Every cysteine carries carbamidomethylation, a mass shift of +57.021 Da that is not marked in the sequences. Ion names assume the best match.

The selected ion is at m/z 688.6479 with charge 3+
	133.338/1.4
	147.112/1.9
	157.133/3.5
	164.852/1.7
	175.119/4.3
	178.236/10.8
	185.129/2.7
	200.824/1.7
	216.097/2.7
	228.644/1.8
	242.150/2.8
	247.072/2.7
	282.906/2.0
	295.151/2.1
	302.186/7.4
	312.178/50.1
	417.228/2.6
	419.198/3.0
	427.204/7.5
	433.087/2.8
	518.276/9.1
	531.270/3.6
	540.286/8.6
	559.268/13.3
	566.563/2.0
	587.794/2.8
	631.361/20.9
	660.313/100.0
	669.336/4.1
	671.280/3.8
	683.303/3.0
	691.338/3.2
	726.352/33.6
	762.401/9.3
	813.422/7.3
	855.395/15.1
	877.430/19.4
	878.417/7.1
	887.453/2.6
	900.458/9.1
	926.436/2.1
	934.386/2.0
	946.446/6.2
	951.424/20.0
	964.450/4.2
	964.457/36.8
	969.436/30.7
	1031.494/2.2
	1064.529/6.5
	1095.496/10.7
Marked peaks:
- 175.119: y1
- 295.151: y2-17
- 312.178: y2
- 417.228: b3
- 419.198: y7-18^2
- 427.204: y3
- 518.276: b4
- 540.286: y4
- 631.361: b5
- 669.336: y5
- 726.352: y6
- 762.401: b6
- 855.395: y7
- 877.430: b7
- 900.458: b8-64
- 946.446: b8-18
- 951.424: y8-18
- 964.457: b8
- 969.436: y8
- 1031.494: b9-64
- 1095.496: b9
Proposed sequence: RLM(ox)TIMDSMNEGELDHR, 0.99
Mods: oxidation on M3 | Theoretical neutral mass: 2062.9234 Da | Error: -0.8 ppm | Share of listed intensity explained: 59% | Backbone bonds with an ion: 14 of 16 | Precursor neutral mass: 2062.922 Da

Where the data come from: Species in the dataset: Spodoptera frugiperda and Trichoplusia ni. Sample details: strain: High Five; material: cells; extract: tryptic peptides, high pH reversed-phase prefractionated; method: MaxQuant Andromeda peak list, HCD FTMS. Cleavage enzyme: trypsin. Where isotope peaks gave a fragment's charge, it was converted to its singly charged m/z.